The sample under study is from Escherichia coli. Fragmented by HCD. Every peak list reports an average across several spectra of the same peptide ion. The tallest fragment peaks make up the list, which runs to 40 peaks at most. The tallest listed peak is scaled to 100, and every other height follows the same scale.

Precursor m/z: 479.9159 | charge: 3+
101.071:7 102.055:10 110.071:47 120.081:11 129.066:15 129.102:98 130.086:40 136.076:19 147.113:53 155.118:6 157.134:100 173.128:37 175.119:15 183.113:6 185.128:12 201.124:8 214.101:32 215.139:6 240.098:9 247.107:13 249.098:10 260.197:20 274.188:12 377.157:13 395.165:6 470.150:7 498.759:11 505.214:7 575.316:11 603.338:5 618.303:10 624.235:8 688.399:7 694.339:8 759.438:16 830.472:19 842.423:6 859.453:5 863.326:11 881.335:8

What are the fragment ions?
101.071 imm(Q), 102.055 imm(E), 110.071 imm(H), 129.102 y1-18, 130.086 y1-17, 147.113 y1, 157.134 a2, 185.128 b2, 260.197 y2, 377.157 int. EQH-18, 395.165 int. EQH, 498.759 y8^2, 603.338 y5, 618.303 y10-18^2, 842.423 y7-17, 859.453 y7

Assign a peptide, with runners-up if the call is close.
* AIEQHQQDDILK - 0.99

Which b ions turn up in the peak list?
b2.

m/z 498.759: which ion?
Ion: y8^2. m/z: 498.759. Corresponds to the last 8 residues (HQQDDILK), charge 2+.

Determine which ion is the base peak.
m/z 157.134: a2, the first 2 residues (AI), charge 1+, minus CO.